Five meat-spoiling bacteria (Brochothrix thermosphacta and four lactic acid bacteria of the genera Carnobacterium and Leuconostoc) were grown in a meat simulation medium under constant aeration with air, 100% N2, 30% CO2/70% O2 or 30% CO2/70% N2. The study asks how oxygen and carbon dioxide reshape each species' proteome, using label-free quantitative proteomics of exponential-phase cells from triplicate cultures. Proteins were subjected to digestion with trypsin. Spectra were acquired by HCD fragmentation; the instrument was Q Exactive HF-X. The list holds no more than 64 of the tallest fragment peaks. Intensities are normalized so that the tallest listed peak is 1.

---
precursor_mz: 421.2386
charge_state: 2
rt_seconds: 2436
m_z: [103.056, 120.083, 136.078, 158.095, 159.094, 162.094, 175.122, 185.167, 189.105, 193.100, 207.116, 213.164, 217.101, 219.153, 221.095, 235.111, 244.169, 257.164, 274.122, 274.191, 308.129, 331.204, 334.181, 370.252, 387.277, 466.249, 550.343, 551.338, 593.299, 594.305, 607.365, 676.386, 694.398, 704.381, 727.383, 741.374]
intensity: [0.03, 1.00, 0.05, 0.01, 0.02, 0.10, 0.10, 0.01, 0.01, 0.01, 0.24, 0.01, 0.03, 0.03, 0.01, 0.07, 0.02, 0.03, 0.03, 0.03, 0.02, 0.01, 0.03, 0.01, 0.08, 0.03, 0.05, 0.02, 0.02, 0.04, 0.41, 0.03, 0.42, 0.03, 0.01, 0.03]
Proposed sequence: FSGYLVR
Confidence: 99%
Precursor mass error: +15.7 ppm; Protein's organism: Brochothrix thermosphacta; Stretches of unproven order: none
Ion assignments:
120.083	immonium F
136.078	immonium Y
158.095	y1-17
175.122	y1
185.167	internal LV-28
193.100	internal GY-28
207.116	a2
213.164	internal LV
217.101	b2-18
221.095	internal GY
235.111	b2
257.164	y2-17
274.122	b3-18
274.191	y2
308.129	internal SGY
334.181	internal GYL
370.252	y3-17
387.277	y3
550.343	y4
607.365	y5
676.386	y6-18
694.398	y6